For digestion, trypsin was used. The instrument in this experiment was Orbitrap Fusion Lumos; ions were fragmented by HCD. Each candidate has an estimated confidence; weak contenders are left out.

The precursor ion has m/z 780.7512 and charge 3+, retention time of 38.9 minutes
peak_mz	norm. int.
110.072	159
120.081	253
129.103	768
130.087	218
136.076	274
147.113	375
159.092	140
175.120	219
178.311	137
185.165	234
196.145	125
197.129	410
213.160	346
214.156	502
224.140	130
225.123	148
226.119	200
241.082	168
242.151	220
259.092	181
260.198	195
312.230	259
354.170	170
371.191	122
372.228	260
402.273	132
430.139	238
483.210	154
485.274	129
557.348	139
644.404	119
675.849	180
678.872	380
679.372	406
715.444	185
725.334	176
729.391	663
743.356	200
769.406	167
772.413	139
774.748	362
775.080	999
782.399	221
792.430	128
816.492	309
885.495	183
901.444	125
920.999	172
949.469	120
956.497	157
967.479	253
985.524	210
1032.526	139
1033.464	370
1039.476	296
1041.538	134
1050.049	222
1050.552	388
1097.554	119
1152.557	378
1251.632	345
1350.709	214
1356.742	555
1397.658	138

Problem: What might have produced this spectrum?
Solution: QLEEAGDKLPAEDKTAIEAALK
Certainty: confident

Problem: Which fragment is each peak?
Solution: 129.10 (y1-H2O), 130.09 (y1-NH3), 147.11 (y1), 214.16 (a2), 224.14 (b2-H2O), 225.12 (b2-NH3), 241.08 (EE-H2O internal), 242.15 (b2), 259.09 (EE internal), 260.20 (y2), 354.17 (b3-NH3), 371.19 (b3), 402.27 (y4), 483.21 (b4-NH3), 644.40 (y6), 678.87 (y13^2), 679.37 (y13^2+i), 715.44 (y7), 774.75 (p-H2O^3), 775.08 (p-NH3^3), 816.49 (y8), 885.50 (y17^2), 921.00 (y18^2), 967.48 (b9-NH3), 985.52 (y19^2), 1032.53 (b20-NH3^2), 1041.54 (y20-NH3^2), 1050.05 (y20^2), 1050.55 (y20^2+i), 1097.55 (b21^2), 1356.74 (y13)

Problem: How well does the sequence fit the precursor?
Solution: A theoretical m/z of 780.7479 puts the error at +4.2 ppm.

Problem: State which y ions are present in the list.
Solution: y1, y2, y4, y6, y7, y8, y13, y17, y18, y19 and y20.